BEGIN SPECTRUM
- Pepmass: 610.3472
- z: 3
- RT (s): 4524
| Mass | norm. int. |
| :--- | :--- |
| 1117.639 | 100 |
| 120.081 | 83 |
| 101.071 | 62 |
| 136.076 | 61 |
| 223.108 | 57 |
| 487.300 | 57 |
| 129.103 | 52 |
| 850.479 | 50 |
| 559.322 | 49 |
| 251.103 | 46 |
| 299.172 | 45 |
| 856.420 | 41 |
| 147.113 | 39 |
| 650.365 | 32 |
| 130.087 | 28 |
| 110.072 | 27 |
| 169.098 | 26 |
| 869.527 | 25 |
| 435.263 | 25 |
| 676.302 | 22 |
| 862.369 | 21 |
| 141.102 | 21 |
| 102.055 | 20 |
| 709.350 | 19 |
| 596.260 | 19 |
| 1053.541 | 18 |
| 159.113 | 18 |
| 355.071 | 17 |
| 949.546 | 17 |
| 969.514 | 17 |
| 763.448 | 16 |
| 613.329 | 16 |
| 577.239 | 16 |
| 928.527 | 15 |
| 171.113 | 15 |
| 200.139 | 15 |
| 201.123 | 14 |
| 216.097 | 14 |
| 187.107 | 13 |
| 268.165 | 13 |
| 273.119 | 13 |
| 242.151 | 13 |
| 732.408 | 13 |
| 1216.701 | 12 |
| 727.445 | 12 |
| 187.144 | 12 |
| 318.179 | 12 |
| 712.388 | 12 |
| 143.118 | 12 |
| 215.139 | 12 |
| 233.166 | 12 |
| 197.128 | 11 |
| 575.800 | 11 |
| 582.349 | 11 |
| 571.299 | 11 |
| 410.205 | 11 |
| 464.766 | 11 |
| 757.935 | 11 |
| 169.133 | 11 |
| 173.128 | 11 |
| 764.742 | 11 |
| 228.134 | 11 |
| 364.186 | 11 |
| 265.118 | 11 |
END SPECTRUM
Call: VSQGLQVPAVSLYPSRK [99%]
Calculated mass: 1828.0207 Da; Error: -0.5 ppm; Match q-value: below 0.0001; From protein: Rap guanine nucleotide exchange factor 2 (Rapgef2, Q8CHG7); Position in protein: 1049-1065; Neutral mass: 1828.020 Da
Peak identities: 101.071 = imm. Q, 129.103 = y1-H2O, 130.087 = y1-NH3, 136.076 = imm. Y, 147.113 = y1, 159.113 = a2, 169.098 = b2-H2O, 187.107 = b2, 268.165 = int. VPA, 273.119 = int. SQG, 299.172 = int. QGL, 487.300 = y4, 559.322 = y10^2, 613.329 = b6, 650.365 = y5, 757.935 = y14^2, 763.448 = y6, 850.479 = y7, 949.546 = y8, 1117.639 = y10, 1216.701 = y11
Apparently also in the isolation window: SYIFIYDGNK, 2+, precursor 610.30. Ions: 251.103 = b2, 318.179 = y3, 364.186 = b3, 709.350 = y6, 856.420 = y7

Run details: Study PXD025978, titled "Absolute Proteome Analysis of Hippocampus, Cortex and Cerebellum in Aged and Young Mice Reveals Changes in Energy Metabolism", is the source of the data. The sample was sourced from Mus musculus. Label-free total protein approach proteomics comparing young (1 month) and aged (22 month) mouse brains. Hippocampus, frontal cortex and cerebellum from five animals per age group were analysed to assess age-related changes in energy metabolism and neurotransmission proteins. Sample conditions: strain: C57BL/10J; extract: SDS lysate, MED FASP LysC and trypsin digest. The digesting enzyme was trypsin. Spectra were acquired by HCD fragmentation; the instrument was Q Exactive HF.